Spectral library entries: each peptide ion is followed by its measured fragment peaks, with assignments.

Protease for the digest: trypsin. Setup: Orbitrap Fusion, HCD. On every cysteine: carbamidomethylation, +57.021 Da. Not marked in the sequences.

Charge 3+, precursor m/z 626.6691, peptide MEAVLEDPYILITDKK
159.0911 ... 0.209
171.0757 ... 0.281
171.1121 ... 0.238
173.1280 ... 0.259
173.4606 ... 0.881
175.1183 ... 0.240
185.1640 ... 0.454
187.1436 ... 0.189
188.0732 ... 0.287
188.1022 ... 0.557
197.1275 ... 0.225
199.0706 ... 0.228
199.1798 ... 0.338
201.0863 ... 0.209
201.1226 ... 0.365
213.1590 ... 0.410
215.1383 ... 0.407
216.0971 ... 0.952
218.1495 ... 0.216
227.1747 ... 0.205
229.1173 ... 0.193
233.0946 ... 0.712 [a2]
233.1642 ... 0.395
239.0941 ... 0.451
243.1335 ... 0.264
244.0922 ... 0.195
249.1593 ... 0.372
254.1494 ... 0.212
260.1964 ... 0.248
261.0897 ... 1.000 [b2]
275.2070 ... 0.340 [y2]
277.1539 ... 0.357
284.1958 ... 0.194 [AVL internal]
295.1022 ... 0.202
300.1546 ... 0.311 [EAV internal]
313.1131 ... 0.239
331.1240 ... 0.400
332.1266 ... 0.728 [b3]
348.1909 ... 0.292
358.1599 ... 0.478 [LED internal]
412.9023 ... 0.348
486.7733 ... 0.203
491.2818 ... 0.419 [y4]
545.8273 ... 0.497 [y9(2+)]
604.3636 ... 0.364 [y5]
619.3157 ... 0.338
632.6293 ... 0.191
715.3768 ... 0.466
717.4493 ... 0.547 [y6]
724.4038 ... 0.292 [y12(2+)]
740.3970 ... 0.644
764.4161 ... 0.189
809.4570 ... 0.199 [y14(2+)]
809.9579 ... 0.277 [y14(2+) 13C]
811.4337 ... 0.943
830.5317 ... 0.347 [y7]
842.4699 ... 0.209
924.5172 ... 0.521
948.4396 ... 0.230
972.5350 ... 0.258
1039.5419 ... 0.793
1090.6479 ... 0.815 [y9]
1205.6726 ... 0.404 [y10]
1334.7208 ... 0.337 [y11]
Confidence: almost certain, 99%

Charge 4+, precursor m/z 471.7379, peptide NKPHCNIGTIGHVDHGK
166.0606 ... 0.197
173.4616 ... 0.625
184.1076 ... 0.240
186.1231 ... 0.171 [y2-H2O]
187.1437 ... 0.134
195.0873 ... 0.258 [GH internal]
198.1232 ... 0.151
200.1389 ... 0.210
204.1338 ... 0.569 [y2]
207.1234 ... 0.157 [PH-CO internal]
209.0916 ... 0.616
225.1341 ... 0.165 [b2-H2O]
226.1181 ... 0.369 [b2-NH3]
226.1545 ... 0.113 [KP internal]
230.1494 ... 0.107
235.1185 ... 0.668 [PH internal]
236.1388 ... 0.131
244.1650 ... 0.142
253.0927 ... 0.163 [DH internal]
260.1965 ... 0.105
275.0806 ... 0.242 [CN internal]
319.1470 ... 0.140 [b5(2+)]
341.1927 ... 0.812 [y3]
346.6767 ... 0.271 [y6(2+)]
352.1610 ... 0.161 [HVD internal]
366.1836 ... 0.119 [y7-H2O(2+)]
375.1876 ... 0.375 [y7(2+)]
376.1682 ... 0.178 [b6(2+)]
409.1840 ... 0.194 [GHVD internal]
418.7133 ... 0.163
422.7232 ... 0.146 [y8-H2O(2+)]
431.7294 ... 0.160 [y8(2+)]
438.2086 ... 0.121 [y4-H2O]
456.2201 ... 0.314 [y4]
463.2270 ... 0.132
464.9826 ... 0.168
465.2357 ... 0.182
467.4827 ... 0.256 [prec-NH3(4+)]
468.4882 ... 1.000
468.7391 ... 0.682
474.3281 ... 0.321
477.2563 ... 0.123 [b4]
501.7589 ... 0.358 [y10-H2O(2+)]
509.1910 ... 0.231 [PHCN internal]
510.7641 ... 0.537 [y10(2+)]
515.5842 ... 0.301 [y14(3+)]
537.2768 ... 0.124 [y5-H2O]
542.2647 ... 0.120
547.2621 ... 0.152
547.9343 ... 0.293 [y15(3+)]
548.2689 ... 0.345 [y15(3+) 13C]
548.9364 ... 0.344
555.2880 ... 0.508 [y5]
624.3179 ... 0.137
624.6501 ... 0.179
692.3484 ... 0.219 [y6]
704.3465 ... 0.143 [y13(2+)]
731.3570 ... 0.119 [y7-H2O]
749.3679 ... 0.759 [y7]
773.3756 ... 0.130
780.3470 ... 0.124
862.4518 ... 0.204 [y8]
950.4526 ... 0.106
1020.5205 ... 0.192 [y10]
Confidence: almost certain, 99%